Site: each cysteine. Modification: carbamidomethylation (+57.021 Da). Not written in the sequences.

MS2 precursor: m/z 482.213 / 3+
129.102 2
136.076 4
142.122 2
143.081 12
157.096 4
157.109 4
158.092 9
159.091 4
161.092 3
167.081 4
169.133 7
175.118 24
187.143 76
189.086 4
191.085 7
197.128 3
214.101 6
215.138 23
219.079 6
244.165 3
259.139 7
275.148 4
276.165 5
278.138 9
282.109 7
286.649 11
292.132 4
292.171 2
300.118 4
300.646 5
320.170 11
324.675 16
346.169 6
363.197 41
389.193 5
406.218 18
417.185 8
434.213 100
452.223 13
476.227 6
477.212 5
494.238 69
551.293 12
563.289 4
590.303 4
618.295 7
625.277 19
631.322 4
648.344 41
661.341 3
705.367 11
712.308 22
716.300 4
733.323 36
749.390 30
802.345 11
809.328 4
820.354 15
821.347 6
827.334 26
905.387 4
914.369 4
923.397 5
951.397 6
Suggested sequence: RYNPSDSMMSTR, probability 0.99
Elemental formula: C57H93N19O21S2
Explained intensity: 61%
Bonds covered: 10 of 11
Precursor neutral mass: 1443.617 Da
Residues whose order the peaks leave open: R1-Y2
Matched peaks:
m/z 136.076: immonium Y
m/z 157.109: y1-H2O
m/z 158.092: y1-NH3
m/z 161.092: ST-CO internal
m/z 175.118: y1
m/z 189.086: ST internal
m/z 191.085: SM-CO internal
m/z 219.079: SM internal
m/z 259.139: y2-NH3
m/z 276.165: y2
m/z 282.109: PSD-H2O internal
m/z 300.118: PSD internal
m/z 300.646: b5-H2O++
m/z 320.170: b2
m/z 346.169: y3-NH3
m/z 363.197: y3
m/z 406.218: a3
m/z 417.185: b3-NH3
m/z 434.213: b3
m/z 476.227: y4-H2O
m/z 477.212: y4-NH3
m/z 494.238: y4
m/z 590.303: a5
m/z 618.295: b5
m/z 625.277: y5
m/z 712.308: y6
m/z 716.300: b6-NH3
m/z 733.323: b6
m/z 802.345: b7-H2O
m/z 809.328: y7-H2O
m/z 820.354: b7
m/z 827.334: y7
m/z 914.369: y8
m/z 923.397: a8
m/z 951.397: b8
Probable second peptide in the scan: TITPVYNR, 2+, precursor 482.26. Ions: b2 215.138, y3 452.223, y4 551.293, y5 648.344, y6 749.390

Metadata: The sample was prepared from Mus musculus. Conditions of this sample: material: male germ cells; fraction: fraction 3. The digesting enzyme was trypsin. Spectra were recorded on Q Exactive HF using HCD fragmentation.